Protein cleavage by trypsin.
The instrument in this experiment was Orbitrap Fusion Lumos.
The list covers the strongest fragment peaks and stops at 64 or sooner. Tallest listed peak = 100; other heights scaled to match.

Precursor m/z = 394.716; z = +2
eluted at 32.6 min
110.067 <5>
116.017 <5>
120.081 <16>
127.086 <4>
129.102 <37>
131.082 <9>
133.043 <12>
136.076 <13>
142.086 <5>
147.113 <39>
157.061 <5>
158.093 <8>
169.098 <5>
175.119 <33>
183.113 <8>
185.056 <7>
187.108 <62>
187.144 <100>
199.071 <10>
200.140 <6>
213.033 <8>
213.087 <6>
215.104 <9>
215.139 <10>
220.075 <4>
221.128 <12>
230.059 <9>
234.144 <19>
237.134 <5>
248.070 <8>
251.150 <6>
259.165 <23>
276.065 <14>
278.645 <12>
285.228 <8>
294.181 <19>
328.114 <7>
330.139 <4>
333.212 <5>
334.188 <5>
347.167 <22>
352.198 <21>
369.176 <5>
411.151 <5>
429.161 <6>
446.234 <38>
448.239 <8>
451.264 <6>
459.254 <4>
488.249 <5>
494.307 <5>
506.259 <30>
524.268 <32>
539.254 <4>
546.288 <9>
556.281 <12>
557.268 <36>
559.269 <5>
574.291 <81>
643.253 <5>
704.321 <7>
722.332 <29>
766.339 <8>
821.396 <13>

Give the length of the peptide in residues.
Residues: 7.

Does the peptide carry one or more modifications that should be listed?
Negative.

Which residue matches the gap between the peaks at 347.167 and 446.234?
Measured gap 99.067 versus residue mass 99.068: a match to valine (V).

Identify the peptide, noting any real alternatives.
TLQVGDR
Est. probability: 90%

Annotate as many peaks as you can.
y1-17 158.093, y1 175.119, a2 187.144, b2 215.139, y5-18^2 278.645, y3-17 330.139, y3 347.167, y4 446.234, y5-18 556.281, y5-17 557.268, y5 574.291
Probable co-eluting peptide: TLHVASQDVSK, charge 3, m/z 395.55; its peaks: y1 147.113, y2 234.144, y3 333.212, b3 352.198, y4 448.239, b4 451.264